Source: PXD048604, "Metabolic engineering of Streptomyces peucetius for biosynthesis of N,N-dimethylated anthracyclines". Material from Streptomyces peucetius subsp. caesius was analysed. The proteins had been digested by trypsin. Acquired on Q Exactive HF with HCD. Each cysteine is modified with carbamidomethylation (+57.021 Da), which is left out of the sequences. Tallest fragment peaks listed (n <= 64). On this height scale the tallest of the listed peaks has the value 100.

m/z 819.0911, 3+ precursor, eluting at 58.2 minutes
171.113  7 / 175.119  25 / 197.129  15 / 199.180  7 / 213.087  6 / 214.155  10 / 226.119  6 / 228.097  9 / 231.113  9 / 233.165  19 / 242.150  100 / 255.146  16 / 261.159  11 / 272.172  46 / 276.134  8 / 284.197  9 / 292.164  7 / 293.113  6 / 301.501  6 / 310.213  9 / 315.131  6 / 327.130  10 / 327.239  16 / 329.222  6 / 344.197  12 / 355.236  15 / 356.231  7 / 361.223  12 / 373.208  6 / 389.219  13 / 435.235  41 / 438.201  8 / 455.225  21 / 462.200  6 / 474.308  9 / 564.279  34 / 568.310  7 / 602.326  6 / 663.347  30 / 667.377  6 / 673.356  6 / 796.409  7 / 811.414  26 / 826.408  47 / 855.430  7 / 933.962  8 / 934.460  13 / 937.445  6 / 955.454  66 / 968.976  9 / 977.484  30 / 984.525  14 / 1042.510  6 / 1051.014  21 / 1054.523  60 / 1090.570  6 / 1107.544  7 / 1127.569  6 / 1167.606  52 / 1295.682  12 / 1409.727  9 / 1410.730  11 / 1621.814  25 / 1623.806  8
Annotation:
- y1, 175.119
- y2, 272.172
- y3, 435.235
- y4, 564.279
- y5, 663.347
- y6, 826.408
- y7, 955.454
- y8, 1054.523
- y9, 1167.606
- y11, 1409.727
- y13, 1621.814
- y13^2, 811.414
- y16^2, 933.962
- y17^2, 977.484
- y18^2, 1051.014
- y19^2, 1107.544
- b3, 242.150
- b4, 355.236
- y2-17, 255.146
- y7-18, 937.445
- y17-17^2, 968.976
- y18-17^2, 1042.510
- a3, 214.155
- a4, 327.239
- internal-GI, 171.113
- internal-PD, 213.087
- internal-LF-28, 233.165
- internal-LF, 261.159
- internal-GIL, 284.197
- internal-EY, 293.113
- internal-PDN, 327.130
- internal-NKL, 356.231
- internal-PDNK, 455.225
- internal-PDNKL, 568.310
- internal-PDNKLV, 667.377
- y16^2 iso1, 934.460
- y11 iso1, 1410.730
ID: AGILFSGTSPDNKLVEYVEYPR (firm)
Modified residues: none
Precursor mass error: +3.4 ppm
Share of listed intensity explained: 79%
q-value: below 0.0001
Source protein: CTP synthase (pyrG, A0ABY6I309)
Protein's organism: Streptomyces peucetius
Order not shown by the fragments: A1-I3, G7-S9, P10-D11, N12-K13